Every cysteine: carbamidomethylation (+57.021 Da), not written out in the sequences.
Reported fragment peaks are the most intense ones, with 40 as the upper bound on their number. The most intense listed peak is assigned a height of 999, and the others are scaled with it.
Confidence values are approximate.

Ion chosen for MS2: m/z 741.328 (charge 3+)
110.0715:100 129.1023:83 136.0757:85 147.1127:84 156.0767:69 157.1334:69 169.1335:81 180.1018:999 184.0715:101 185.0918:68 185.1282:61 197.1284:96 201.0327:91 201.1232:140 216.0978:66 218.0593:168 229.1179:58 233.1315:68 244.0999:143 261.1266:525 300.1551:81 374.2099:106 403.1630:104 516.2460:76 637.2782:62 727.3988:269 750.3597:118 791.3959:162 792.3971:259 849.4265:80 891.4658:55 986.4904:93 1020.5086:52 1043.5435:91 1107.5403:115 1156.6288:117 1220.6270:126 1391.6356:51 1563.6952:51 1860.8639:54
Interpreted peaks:
147.1127,y1+ +K
637.2782,y5+
750.3597,y6+ +L
849.4265,y7+ +V
986.4904,y8+ +H
1563.6952,y13+
1860.8639,y16+ +PSL
218.0593,b2+ +GC
129.1023,y1-H2O+
110.0715,immonium H
Possible sequences:
* GCGSPSLSM[+15.9949]EDVHVLCGCIK 90%
Modified residues: oxidation on M9
Theoretical neutral mass: 2220.9636 Da
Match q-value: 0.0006
Protein match: Rac GTPase-activating protein 1 (LOC118269484, A0A9R0EK64)
Protein positions: 437-456
Species: Spodoptera frugiperda
Neutral mass: 2220.962 Da
Residues the ladder does not order: G1-C2, G3-S4, P5-L7, S8-V12, C16-I19

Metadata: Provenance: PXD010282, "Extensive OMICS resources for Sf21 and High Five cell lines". The study covers Spodoptera frugiperda and Trichoplusia ni. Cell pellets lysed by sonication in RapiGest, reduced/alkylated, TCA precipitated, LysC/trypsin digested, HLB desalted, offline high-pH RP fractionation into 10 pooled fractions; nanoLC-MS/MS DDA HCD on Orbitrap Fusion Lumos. Experimental condition: strain: Sf21; material: cells; extract: tryptic peptides, high pH reversed-phase prefractionated; method: MaxQuant Andromeda peak list, HCD FTMS. Proteolysis: trypsin. Where isotope peaks gave a fragment's charge, it was converted to its singly charged m/z.